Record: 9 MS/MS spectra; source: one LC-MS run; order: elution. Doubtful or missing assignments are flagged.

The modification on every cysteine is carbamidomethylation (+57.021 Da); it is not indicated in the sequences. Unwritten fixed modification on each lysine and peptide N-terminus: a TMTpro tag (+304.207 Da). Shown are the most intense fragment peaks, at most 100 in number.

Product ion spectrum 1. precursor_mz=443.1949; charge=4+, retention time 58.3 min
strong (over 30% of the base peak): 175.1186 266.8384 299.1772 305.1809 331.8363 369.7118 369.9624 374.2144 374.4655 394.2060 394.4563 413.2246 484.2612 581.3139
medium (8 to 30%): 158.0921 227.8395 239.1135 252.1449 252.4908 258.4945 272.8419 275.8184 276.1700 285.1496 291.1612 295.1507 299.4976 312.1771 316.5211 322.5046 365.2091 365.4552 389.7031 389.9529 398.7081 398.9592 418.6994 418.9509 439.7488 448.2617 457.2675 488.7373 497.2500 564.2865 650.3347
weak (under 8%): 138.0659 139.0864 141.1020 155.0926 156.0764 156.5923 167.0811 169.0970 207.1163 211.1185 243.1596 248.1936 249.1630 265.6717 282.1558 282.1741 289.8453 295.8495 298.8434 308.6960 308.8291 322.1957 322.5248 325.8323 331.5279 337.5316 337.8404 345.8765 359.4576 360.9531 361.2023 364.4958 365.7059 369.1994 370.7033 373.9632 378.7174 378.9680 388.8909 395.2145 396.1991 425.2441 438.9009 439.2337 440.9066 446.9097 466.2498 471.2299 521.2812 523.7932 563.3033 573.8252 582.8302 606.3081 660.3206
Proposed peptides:
1. S[Phospho]RS[Phospho]RAS[Phospho]PATHR, 0.98
Assigned peaks: y2^2+ (156.5923) | y1-NH3 (158.0921) | y1 (175.1186) | y3^2+ (207.1163) | b2-H3PO4^2+ (265.6717) | y5-H2O^2+ (282.1558) | y5^2+ (291.1612) | y2-NH3 (295.1507) | y2 (312.1771) | y3-H2O (395.2145) | y3-NH3 (396.1991) | y3 (413.2246) | p-H3PO4^4+ (418.6994) | p-H3PO4^4+ M+1 (418.9509) | y4-H2O (466.2498) | y4 (484.2612) | y5-H2O (563.3033) | y5-NH3 (564.2865) | y5 (581.3139) | y6-H3PO4 (650.3347)

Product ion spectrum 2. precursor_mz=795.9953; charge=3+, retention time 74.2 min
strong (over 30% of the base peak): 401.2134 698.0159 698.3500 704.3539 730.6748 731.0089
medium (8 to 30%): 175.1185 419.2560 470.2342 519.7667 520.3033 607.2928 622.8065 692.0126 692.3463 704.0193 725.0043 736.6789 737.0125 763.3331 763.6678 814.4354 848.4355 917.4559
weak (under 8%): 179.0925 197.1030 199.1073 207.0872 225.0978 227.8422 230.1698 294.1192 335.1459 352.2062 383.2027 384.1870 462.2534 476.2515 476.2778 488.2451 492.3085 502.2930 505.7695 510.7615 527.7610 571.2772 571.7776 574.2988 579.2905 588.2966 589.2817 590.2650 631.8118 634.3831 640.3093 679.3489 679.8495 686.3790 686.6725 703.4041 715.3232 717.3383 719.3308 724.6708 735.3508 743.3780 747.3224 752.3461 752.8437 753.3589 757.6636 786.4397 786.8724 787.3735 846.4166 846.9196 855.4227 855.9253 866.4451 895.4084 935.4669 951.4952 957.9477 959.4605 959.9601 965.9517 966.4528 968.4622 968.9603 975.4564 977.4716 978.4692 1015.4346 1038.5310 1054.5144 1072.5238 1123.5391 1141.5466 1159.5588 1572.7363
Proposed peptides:
1. NTPS[Phospho]QHSHS[Phospho]IQHS[Phospho]PER, 0.80
2. NTPS[Phospho]QHS[Phospho]HSIQHS[Phospho]PER, 0.10
These differ only in where the modification sits.
Assigned peaks, assuming the first: y1 (175.1185) | y3-H2O (383.2027) | y3-NH3 (384.1870) | y3 (401.2134) | b1 (419.2560) | y4-H3PO4 (470.2342) | b6-H3PO4^2+ (476.2515) | a2 (492.3085) | b2-H2O (502.2930) | b7-H3PO4^2+ (519.7667) | b2 (520.3033) | b8-H3PO4^2+ (588.2966) | y5-H3PO4 (607.2928) | b4-H3PO4 (686.3790) | y6-H3PO4 (735.3508) | p-H3PO4^3+ (763.3331) | p-H3PO4^3+ M+1 (763.6678) | b5-H3PO4 (814.4354) | y7-H3PO4 (848.4355) | b6-H3PO4 (951.4952) | y8-H3PO4 (1015.4346) | b7-H3PO4 (1038.5310)

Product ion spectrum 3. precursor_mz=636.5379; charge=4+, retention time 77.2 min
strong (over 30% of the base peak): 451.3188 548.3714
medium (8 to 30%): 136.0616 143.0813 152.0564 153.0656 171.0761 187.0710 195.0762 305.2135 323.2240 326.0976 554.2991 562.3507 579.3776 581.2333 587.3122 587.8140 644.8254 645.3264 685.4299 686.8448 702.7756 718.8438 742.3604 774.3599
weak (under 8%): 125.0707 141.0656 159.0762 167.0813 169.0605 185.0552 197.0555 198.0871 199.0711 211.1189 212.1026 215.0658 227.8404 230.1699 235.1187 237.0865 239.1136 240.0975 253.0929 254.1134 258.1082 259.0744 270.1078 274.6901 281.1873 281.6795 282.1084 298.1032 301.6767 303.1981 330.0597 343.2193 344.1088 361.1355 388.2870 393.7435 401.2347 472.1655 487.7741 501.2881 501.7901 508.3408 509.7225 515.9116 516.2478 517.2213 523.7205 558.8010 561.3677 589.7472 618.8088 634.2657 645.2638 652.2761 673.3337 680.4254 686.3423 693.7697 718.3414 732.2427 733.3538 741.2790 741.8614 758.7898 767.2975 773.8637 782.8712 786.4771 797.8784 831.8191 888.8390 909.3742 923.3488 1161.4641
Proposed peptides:
1. DDDSGDHDQN[Deamidated]EENSTQK, 0.98
Assigned peaks: y2-NH3^2+ (281.6795) | whole tag (305.2135) | y1 (451.3188) | b7^2+ (523.7205) | y2-H2O (561.3677) | y2-NH3 (562.3507) | y2 (579.3776) | b8^2+ (581.2333) | y8-H2O^2+ (618.8088) | b9^2+ (645.2638) | y3 (680.4254) | b10-H2O^2+ (693.7697) | b10^2+ (702.7756) | b11-NH3^2+ (758.7898) | b11^2+ (767.2975) | b12^2+ (831.8191) | b13^2+ (888.8390) | b6 (909.3742) | b14-H2O^2+ (923.3488) | b8 (1161.4641)

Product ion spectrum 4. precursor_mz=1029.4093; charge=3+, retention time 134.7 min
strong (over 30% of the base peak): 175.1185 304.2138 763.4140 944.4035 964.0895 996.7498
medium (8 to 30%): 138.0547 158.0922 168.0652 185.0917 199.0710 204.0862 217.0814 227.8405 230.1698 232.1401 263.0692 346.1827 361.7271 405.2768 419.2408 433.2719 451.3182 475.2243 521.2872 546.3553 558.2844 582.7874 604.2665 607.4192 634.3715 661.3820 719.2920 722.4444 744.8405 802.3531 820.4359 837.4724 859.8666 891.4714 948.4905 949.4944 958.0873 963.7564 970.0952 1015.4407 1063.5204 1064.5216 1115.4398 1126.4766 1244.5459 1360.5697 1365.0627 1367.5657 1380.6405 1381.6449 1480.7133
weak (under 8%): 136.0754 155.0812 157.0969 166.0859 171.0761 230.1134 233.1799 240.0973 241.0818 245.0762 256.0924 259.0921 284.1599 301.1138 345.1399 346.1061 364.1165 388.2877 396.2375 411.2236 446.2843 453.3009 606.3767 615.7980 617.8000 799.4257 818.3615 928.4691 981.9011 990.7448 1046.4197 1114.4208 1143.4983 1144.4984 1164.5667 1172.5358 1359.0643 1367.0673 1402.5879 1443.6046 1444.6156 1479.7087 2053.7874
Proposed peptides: not identified

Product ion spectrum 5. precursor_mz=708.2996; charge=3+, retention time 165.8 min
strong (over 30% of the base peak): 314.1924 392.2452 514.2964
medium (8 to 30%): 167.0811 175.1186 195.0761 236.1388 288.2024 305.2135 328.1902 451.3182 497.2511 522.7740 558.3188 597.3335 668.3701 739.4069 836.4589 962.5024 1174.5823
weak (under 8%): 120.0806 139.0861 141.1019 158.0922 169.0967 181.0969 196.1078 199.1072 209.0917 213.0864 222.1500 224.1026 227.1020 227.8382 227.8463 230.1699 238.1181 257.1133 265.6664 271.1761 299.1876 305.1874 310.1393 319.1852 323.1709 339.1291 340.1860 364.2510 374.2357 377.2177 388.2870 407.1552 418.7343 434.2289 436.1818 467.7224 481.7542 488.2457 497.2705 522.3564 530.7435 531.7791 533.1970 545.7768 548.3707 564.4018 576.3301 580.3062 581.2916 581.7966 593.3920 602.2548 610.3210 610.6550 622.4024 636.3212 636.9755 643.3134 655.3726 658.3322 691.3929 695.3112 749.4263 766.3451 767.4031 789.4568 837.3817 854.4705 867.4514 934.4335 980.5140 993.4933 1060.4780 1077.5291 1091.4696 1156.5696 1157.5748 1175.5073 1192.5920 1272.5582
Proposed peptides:
1. SPS[Phospho]PPDGS[Phospho]PAAT[Phospho]PEIR, 0.85
Assigned peaks: y1-NH3 (158.0922) | y1 (175.1186) | y2-NH3 (271.1761) | y2 (288.2024) | whole tag (305.2135) | int(PPD) (310.1393) | int(PEI) (340.1860) | a1 (364.2510) | b1 (392.2452) | y8-H3PO4^2+ (418.7343) | y8^2+ (467.7224) | y4-NH3 (497.2705) | y4 (514.2964) | y10-H3PO4^2+ (530.7435) | b3-H3PO4 (558.3188) | y5-H3PO4 (597.3335) | b4-H3PO4 (655.3726) | y6-H3PO4 (668.3701) | y5 (695.3112) | y7-H3PO4 (739.4069) | y6 (766.3451) | y8-H3PO4 (836.4589) | y7 (837.3817) | b6-H3PO4 (867.4514) | y8 (934.4335) | y10-H3PO4 (1060.4780) | b8-H3PO4 (1091.4696) | y11-H3PO4 (1175.5073) | y12-H3PO4 (1272.5582)

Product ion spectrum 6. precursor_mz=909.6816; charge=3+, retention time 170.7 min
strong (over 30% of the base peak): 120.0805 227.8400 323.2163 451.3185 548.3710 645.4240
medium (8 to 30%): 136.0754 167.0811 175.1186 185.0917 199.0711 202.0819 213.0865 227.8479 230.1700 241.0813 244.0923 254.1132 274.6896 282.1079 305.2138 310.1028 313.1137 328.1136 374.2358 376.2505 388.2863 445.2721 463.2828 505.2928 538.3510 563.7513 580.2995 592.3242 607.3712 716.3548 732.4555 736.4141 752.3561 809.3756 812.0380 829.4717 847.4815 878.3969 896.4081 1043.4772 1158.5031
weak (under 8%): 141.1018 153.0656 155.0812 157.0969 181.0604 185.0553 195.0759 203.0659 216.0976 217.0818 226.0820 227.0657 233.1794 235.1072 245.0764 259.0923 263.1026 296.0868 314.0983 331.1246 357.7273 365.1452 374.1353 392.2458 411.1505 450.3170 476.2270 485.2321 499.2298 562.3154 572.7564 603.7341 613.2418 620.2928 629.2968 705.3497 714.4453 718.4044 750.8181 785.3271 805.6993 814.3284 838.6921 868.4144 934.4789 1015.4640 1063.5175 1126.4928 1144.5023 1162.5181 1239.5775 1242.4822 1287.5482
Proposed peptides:
1. AESCGSFDET[Phospho]ES[Phospho]EES[Phospho]SK, 0.90
Assigned peaks: imm. F (120.0805) | whole tag (305.2138) | b1 (376.2505) | y1 (451.3185) | b2 (505.2928) | y2 (538.3510) | b3 (592.3242) | y3-H3PO4 (607.3712) | y3 (705.3497) | y4-H3PO4 (736.4141) | b4 (752.3561) | b5 (809.3756) | a6 (868.4144) | b6-H2O (878.3969) | b6 (896.4081) | b7 (1043.4772) | b8 (1158.5031) | b9 (1287.5482)

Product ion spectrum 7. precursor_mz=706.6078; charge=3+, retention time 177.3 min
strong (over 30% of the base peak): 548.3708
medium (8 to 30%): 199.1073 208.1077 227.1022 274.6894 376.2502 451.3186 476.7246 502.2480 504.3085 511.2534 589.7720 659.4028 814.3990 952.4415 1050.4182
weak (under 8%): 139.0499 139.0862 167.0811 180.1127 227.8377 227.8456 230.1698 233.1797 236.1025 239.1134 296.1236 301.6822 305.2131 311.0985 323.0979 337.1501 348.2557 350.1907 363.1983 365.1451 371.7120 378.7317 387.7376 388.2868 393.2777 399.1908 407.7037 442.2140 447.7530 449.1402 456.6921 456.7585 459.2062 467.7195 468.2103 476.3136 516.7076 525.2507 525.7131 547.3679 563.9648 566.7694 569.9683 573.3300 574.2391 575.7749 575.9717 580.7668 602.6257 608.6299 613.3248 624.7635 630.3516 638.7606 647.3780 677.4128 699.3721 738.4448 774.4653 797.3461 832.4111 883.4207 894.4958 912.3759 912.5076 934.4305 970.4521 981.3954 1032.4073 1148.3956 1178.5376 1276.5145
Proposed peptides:
1. AQS[Phospho]GS[Phospho]DS[Phospho]S[Phospho]PEPK, 0.98
Assigned peaks: int(PE-CO) (199.1073) | int(PE) (227.1022) | y2^2+ (274.6894) | whole tag (305.2131) | a1 (348.2557) | b1 (376.2502) | y4-H2O^2+ (378.7317) | y4^2+ (387.7376) | y1 (451.3186) | a2 (476.3136) | b2 (504.3085) | y2 (548.3708) | b3-H3PO4 (573.3300) | b4-H3PO4 (630.3516) | y3-H2O (659.4028) | y3 (677.4128) | y4 (774.4653) | b5-H3PO4 (797.3461) | b6-H3PO4 (912.3759)

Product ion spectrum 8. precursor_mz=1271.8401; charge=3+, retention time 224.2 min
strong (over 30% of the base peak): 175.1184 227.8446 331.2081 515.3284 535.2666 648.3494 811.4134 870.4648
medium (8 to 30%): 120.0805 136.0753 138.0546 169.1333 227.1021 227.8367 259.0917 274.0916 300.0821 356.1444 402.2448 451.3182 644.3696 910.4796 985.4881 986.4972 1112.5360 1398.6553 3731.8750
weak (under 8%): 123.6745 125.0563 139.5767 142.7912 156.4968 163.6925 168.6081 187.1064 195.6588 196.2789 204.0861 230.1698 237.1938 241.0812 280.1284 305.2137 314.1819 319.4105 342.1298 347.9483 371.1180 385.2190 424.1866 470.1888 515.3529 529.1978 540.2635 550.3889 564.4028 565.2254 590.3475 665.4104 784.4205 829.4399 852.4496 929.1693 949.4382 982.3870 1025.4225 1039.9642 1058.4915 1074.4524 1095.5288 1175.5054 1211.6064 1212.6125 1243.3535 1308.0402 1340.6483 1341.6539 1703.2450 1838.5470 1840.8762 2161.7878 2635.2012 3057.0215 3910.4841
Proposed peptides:
1. DDIYVSDVEDDGDDT[Phospho]S[Phospho]LDS[Phospho]DLDPEELAGVR, 0.75
Assigned peaks: imm. Y (136.0753) | y1 (175.1184) | int(VS) (187.1064) | int(PE) (227.1021) | int(EE-H2O) (241.0812) | int(EE) (259.0917) | whole tag (305.2137) | y3-NH3 (314.1819) | y3 (331.2081) | int(DPE) (342.1298) | int(PEE) (356.1444) | y4-NH3 (385.2190) | y4 (402.2448) | y5 (515.3284) | b2 (535.2666) | int(PEELA) (540.2635) | y6 (644.3696) | b3 (648.3494) | b4 (811.4134) | y8-H2O (852.4496) | y8 (870.4648) | b5 (910.4796) | y9 (985.4881) | y9 M+1 (986.4972) | b7 (1112.5360) | b8 (1211.6064) | b8 M+1 (1212.6125) | b9 (1340.6483) | b9 M+1 (1341.6539)

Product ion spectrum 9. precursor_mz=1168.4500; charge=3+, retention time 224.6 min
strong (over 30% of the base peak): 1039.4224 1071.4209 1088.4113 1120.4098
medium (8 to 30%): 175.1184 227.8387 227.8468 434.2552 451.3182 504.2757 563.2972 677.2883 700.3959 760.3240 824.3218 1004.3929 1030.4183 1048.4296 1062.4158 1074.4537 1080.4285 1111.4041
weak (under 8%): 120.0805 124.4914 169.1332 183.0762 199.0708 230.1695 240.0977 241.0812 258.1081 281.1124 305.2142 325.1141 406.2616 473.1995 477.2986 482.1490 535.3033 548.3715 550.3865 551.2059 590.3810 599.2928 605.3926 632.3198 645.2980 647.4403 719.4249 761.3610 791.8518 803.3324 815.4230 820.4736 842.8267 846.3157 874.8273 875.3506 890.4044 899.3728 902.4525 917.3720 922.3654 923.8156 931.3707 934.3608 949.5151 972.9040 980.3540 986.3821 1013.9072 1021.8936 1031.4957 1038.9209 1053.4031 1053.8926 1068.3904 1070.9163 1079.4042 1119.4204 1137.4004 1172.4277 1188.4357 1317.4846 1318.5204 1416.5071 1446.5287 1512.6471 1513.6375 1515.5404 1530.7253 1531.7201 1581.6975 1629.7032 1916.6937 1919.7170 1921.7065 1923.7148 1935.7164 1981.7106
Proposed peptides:
1. TALETES[Phospho]QDS[Phospho]AEPS[Phospho]GS[Phospho]EEESDPVSLER, 0.80
Assigned peaks: y1 (175.1184) | whole tag (305.2142) | b1 (406.2616) | b2 (477.2986) | y4 (504.2757) | b3 (590.3810) | y11^2+ (645.2980) | y6 (700.3959) | b4 (719.4249) | y7 (815.4230) | b5 (820.4736) | y8 (902.4525) | b6 (949.5151) | y17-H2O^2+ (980.3540) | y9 (1031.4957)

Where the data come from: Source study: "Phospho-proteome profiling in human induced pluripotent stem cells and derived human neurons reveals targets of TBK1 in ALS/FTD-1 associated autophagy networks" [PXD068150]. Source organism: Homo sapiens. The study identifies TBK1 phosphorylation targets linked to ALS/FTD by comparing isogenic induced pluripotent stem cell lines with different TBK1 genotypes, both as proliferating stem cells and as induced excitatory neurons. Samples were multiplexed with TMTpro 18-plex labels and analysed by phosphoproteomics normalised to protein abundance. The proteins underwent trypsin digestion. Fragmented by HCD.